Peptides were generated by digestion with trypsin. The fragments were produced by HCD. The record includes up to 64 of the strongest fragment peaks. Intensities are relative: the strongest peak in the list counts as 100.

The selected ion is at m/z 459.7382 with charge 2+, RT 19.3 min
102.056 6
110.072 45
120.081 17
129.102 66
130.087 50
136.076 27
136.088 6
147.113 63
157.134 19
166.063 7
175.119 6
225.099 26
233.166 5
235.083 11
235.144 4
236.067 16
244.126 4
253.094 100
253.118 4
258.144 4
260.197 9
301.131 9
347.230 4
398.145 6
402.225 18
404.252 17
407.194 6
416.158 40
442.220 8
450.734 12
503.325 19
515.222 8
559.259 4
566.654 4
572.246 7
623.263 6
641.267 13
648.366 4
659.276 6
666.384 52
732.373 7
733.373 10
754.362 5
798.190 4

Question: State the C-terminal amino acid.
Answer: The residue is lysine (K).

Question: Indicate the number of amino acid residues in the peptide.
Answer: Number of residues: 8.

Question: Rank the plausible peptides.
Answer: DHYVGSLK
Conf.: 0.99

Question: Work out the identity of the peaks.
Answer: immonium H = 110.072, y1-18 = 129.102, y1-17 = 130.087, immonium Y = 136.076, y1 = 147.113, a2 = 225.099, b2-18 = 235.083, b2 = 253.094, internal-GSL = 258.144, y2 = 260.197, internal-HY = 301.131, y3 = 347.230, b3-18 = 398.145, y7^2+ = 402.225, y4 = 404.252, internal-YVGS = 407.194, b3 = 416.158, precursor-18^2+ = 450.734, y5 = 503.325, b4 = 515.222, b5 = 572.246, b6-18 = 641.267, y6-18 = 648.366, b6 = 659.276, y6 = 666.384, b7-18 = 754.362

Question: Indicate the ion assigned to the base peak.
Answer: Peak m/z 253.094 -> b2: the first 2 residues (DH), charge 1+.

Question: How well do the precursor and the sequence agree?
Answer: theoretical_mz=459.7376; error=+1.3 ppm.

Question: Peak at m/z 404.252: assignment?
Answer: m/z 404.252: y4, the last 4 residues (GSLK), charge 1+.

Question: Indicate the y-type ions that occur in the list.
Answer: y1, y2, y3, y4, y5, y6 and y7.